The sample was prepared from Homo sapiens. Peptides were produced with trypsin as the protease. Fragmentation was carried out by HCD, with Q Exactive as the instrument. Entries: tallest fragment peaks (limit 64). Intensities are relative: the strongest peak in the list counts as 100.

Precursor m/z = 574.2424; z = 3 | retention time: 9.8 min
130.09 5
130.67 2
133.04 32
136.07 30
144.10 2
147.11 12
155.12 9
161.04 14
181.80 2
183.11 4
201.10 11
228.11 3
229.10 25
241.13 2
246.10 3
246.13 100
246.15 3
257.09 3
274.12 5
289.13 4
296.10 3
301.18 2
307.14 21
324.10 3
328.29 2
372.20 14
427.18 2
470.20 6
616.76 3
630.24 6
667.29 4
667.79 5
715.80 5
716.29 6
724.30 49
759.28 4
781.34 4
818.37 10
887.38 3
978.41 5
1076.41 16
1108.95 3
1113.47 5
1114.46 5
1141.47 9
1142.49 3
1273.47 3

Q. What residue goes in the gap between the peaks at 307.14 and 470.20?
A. The interval measures 163.06 and matches tyrosine (Y), residue mass 163.06.

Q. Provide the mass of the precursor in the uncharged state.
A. Mass (neutral) 1719.705 Da, computed as (m/z − 1.00728) × 3.

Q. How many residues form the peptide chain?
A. It contains 13 residues.

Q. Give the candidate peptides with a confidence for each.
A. C(cam)LNTRPGYEC(cam)YC(cam)K
Est. probability: 99%

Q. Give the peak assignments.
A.
246.13  a2
724.30  y11^2
133.04  a1
136.07  Imm-Y
307.14  y2
1076.41  y8
372.20  internal NTR
147.11  y1
630.24  y4
716.29  y11-NH3^2+i
470.20  y3
130.09  y1-NH3
274.12  b2
667.79  y10^2+i
715.80  y11-NH3^2
667.29  y10^2
289.13  y2-H2O
759.28  y5
324.10  internal C(cam)Y
616.76  y9^2
296.10  internal C(cam)Y-CO